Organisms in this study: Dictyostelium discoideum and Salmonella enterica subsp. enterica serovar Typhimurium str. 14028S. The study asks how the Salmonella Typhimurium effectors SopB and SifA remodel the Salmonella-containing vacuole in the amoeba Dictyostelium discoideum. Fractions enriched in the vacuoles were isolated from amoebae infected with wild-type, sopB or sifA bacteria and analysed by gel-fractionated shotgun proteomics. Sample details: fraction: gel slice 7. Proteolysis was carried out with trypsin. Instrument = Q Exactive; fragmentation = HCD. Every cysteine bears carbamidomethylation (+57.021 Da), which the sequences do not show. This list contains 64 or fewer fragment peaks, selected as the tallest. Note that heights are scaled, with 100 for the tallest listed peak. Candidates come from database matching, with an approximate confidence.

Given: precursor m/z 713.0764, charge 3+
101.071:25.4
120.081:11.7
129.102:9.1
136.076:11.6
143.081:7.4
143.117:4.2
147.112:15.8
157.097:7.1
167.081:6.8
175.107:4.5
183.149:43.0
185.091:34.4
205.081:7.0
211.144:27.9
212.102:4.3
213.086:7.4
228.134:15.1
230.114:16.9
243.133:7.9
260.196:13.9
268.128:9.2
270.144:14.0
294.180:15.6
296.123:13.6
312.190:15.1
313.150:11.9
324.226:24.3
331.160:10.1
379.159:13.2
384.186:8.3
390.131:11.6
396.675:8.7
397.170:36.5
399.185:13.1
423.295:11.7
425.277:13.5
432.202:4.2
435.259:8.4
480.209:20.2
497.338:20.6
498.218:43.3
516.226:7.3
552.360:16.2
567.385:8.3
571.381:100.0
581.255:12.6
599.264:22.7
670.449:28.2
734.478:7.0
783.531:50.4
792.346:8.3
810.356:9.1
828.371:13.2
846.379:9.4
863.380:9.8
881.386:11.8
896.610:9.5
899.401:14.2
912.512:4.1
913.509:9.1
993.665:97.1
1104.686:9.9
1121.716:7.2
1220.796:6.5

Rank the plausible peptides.
[-17.0265]-QTTTTTQTAVQPILVPTIIK (confidence 0.99)

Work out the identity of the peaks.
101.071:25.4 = immonium Q
120.081:11.7 = n/a
129.102:9.1 = y(1)-H2O
136.076:11.6 = n/a
143.081:7.4 = n/a
143.117:4.2 = n/a
147.112:15.8 = y(1)
157.097:7.1 = n/a
167.081:6.8 = n/a
175.107:4.5 = n/a
183.149:43.0 = int(PI-CO)
185.091:34.4 = a(2)
205.081:7.0 = n/a
211.144:27.9 = int(PI)
212.102:4.3 = int(TQ-H2O)
213.086:7.4 = b(2)
228.134:15.1 = int(VQ)
230.114:16.9 = int(TQ)
243.133:7.9 = n/a
260.196:13.9 = y(2)
268.128:9.2 = n/a
270.144:14.0 = n/a
294.180:15.6 = int(PTI-H2O)
296.123:13.6 = b(3)-H2O
312.190:15.1 = int(PTI)
313.150:11.9 = int(TTQ-H2O)
324.226:24.3 = int(PIL)
331.160:10.1 = int(TTQ)
379.159:13.2 = n/a
384.186:8.3 = n/a
390.131:11.6 = n/a
396.675:8.7 = n/a
397.170:36.5 = b(4)-H2O
399.185:13.1 = n/a
423.295:11.7 = int(PILV)
425.277:13.5 = int(PTII)
432.202:4.2 = n/a
435.259:8.4 = n/a
480.209:20.2 = n/a
497.338:20.6 = y(9)²⁺
498.218:43.3 = b(5)-H2O
516.226:7.3 = b(5)
552.360:16.2 = y(10)-H2O²⁺
567.385:8.3 = n/a
571.381:100.0 = y(5)
581.255:12.6 = n/a
599.264:22.7 = b(6)-H2O
670.449:28.2 = y(6)
734.478:7.0 = n/a
783.531:50.4 = y(7)
792.346:8.3 = n/a
810.356:9.1 = n/a
828.371:13.2 = b(8)-H2O
846.379:9.4 = b(8)
863.380:9.8 = n/a
881.386:11.8 = n/a
896.610:9.5 = y(8)
899.401:14.2 = b(9)-H2O
912.512:4.1 = n/a
913.509:9.1 = n/a
993.665:97.1 = y(9)
1104.686:9.9 = y(10)-NH3
1121.716:7.2 = y(10)
1220.796:6.5 = y(11)